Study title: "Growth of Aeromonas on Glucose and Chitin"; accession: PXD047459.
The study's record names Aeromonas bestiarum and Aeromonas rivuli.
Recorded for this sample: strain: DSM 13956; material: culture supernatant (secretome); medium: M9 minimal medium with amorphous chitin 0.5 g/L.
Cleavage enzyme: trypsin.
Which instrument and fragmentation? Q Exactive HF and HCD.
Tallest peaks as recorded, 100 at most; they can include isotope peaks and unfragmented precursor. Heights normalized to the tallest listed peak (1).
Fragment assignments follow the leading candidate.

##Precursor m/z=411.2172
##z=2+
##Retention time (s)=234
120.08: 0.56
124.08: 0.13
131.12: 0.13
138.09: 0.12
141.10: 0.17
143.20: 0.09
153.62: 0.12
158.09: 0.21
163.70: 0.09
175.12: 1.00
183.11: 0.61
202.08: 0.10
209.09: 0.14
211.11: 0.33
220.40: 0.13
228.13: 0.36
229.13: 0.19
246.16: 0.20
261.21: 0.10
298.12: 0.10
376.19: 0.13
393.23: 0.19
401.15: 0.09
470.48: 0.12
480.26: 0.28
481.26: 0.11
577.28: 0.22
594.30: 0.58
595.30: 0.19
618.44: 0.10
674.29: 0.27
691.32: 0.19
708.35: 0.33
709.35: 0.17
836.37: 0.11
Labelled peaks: 175.12: y1 | 246.16: y2 | 393.23: y3 | 480.26: y4 | 594.30: y5 | 708.35: y6 | 228.13: b2 | 158.09: y1-NH3 | 229.13: y2-NH3 | 376.19: y3-NH3 | 577.28: y5-NH3 | 691.32: y6-NH3 | 211.11: b2-NH3 | 202.08: NS internal | 120.08: immonium F | 481.26: y4 isotope | 595.30: y5 isotope | 709.35: y6 isotope
Peptide: INNSFAR (very high, 98%)
Theoretical neutral mass: 820.4192 Da | Mass error: +0.8 ppm | Backbone bonds with an ion: 6 of 6 | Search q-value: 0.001 | Measured neutral mass: 820.420 Da | Order not fixed by the main ion series: none